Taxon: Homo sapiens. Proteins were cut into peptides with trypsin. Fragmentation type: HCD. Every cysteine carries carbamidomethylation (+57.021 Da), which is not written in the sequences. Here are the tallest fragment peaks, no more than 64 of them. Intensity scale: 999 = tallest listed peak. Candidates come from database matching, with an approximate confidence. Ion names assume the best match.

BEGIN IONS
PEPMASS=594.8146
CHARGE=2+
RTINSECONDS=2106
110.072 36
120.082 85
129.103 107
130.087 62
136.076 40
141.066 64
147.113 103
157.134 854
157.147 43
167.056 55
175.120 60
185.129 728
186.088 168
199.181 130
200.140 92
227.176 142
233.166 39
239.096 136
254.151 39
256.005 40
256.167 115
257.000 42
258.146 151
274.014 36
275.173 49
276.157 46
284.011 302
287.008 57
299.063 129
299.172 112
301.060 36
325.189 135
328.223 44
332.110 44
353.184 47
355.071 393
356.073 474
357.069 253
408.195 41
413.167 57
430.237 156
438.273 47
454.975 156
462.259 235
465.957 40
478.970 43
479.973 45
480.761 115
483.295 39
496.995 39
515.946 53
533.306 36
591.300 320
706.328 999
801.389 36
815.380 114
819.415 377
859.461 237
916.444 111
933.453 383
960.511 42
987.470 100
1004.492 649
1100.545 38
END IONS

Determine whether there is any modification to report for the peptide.
Yes, it bears deamidation on N6.

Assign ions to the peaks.
147.113: y1 +K, 276.157: y2 +E, 462.259: y4 +SV, 591.300: y5 +E, 706.328: y6 +N(+0.98), 819.415: y7 +L, 933.453: y8 +N, 1004.492: y9 +A, 185.129: b2 +AL, 256.167: b3 +A, 483.295: b5 +NL, 129.103: y1-H2O, 130.087: y1-NH3, 258.146: y2-H2O, 987.470: y9-NH3, 1100.545: y10-NH3, 353.184: b4-NH3, 157.134: a2, 186.088: internal AN, 299.172: internal LAN, 332.110: internal N(+0.98)ES

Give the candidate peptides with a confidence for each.
ALANLN(+0.98)ESVEK
Conf.: almost certain, 99%

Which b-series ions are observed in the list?
b2, b3 and b5.

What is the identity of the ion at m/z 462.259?
m/z 462.259: y4, the last 4 residues (SVEK), charge 1+.

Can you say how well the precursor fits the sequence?
Computed m/z 594.8090, giving +9.5 ppm error.